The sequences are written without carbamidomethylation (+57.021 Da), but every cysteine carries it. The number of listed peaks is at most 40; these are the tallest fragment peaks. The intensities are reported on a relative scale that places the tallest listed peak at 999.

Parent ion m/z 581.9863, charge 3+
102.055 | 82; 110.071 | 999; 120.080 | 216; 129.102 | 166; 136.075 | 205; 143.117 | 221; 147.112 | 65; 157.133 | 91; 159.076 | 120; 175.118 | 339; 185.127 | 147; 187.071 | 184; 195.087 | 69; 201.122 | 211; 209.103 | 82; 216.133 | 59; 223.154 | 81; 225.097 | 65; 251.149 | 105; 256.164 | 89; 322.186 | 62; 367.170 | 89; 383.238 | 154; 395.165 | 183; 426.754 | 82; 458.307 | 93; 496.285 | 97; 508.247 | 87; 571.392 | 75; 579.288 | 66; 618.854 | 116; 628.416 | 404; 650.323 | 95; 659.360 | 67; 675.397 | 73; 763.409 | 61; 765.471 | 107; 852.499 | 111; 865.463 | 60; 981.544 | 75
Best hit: DAAHLAALESHGLVALR, probability 99%
PTMs: none
Theoretical neutral mass: 1742.9428 Da
Share of listed intensity explained: 78%
Backbone bonds with an ion: 13 of 16
Neutral mass: 1742.937 Da
Stretches of unproven order: D1-A2, V14-L16
Assignments:
immonium H 110.071
y6 628.416
y1 175.118
b2 187.071
b4 395.165
y7++ 383.238
LA internal 185.127
a2 159.076
y12++ 618.854
y8 852.499
y7 765.471
HL internal 251.149
y14+++ 496.285
b7 650.323
y4 458.307
LA-CO internal 157.133
LAA internal 256.164
a4 367.170
b5 508.247
AH internal 209.103
immonium E 102.055
y8++ 426.754
HL-CO internal 223.154
y9 981.544
y5 571.392
y13++ 675.397
HG internal 195.087
b6 579.288
SH internal 225.097
AHL internal 322.186
b8 763.409

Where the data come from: Proteolytic enzyme: trypsin. Data were collected with HCD fragmentation on Q Exactive HF.